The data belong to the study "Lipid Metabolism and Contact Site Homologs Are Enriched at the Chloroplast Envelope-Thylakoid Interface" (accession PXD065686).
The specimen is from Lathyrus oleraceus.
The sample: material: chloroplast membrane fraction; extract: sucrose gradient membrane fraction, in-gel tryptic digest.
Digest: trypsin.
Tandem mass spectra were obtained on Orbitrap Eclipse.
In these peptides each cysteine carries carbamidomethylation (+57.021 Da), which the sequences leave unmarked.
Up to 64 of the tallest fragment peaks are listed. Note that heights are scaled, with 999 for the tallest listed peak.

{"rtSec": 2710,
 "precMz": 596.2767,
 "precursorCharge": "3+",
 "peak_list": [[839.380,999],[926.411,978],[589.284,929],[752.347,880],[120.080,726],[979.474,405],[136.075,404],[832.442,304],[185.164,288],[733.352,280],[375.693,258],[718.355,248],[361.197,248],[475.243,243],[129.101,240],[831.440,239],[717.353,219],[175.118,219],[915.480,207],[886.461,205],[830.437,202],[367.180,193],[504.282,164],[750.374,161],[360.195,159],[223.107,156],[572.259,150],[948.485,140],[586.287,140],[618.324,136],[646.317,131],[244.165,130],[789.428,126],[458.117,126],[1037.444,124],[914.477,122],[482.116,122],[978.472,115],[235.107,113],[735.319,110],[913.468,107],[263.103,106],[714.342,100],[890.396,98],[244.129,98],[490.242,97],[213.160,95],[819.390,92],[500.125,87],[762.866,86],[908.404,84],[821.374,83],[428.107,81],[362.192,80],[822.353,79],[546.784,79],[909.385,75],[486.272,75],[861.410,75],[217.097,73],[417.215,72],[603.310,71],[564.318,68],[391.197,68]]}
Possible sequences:
* FDKINDQSSYNNWR [99%]
Calculated monoisotopic mass: 1785.8071 Da
Precursor mass error: +0.7 ppm
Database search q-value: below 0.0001
Neutral mass: 1785.808 Da
Order not fixed by the main ion series: F1-D2
Peak labels:
Imm-F	120.080
Imm-Y	136.075
y1	175.118
a2	235.107
b4-17^2+	244.129
b2	263.103
y2	361.197
b6^2+	367.180
b3	391.197
y3	475.243
b4-18	486.272
b4	504.282
y4-17	572.259
y4	589.284
b5	618.324
b6	733.352
y5-17	735.319
y5	752.347
y12^2+	762.866
y6-18	821.374
y6-17	822.353
y6	839.380
b7	861.410
y7-18	908.404
y7-17	909.385
y7	926.411
y8-17	1037.444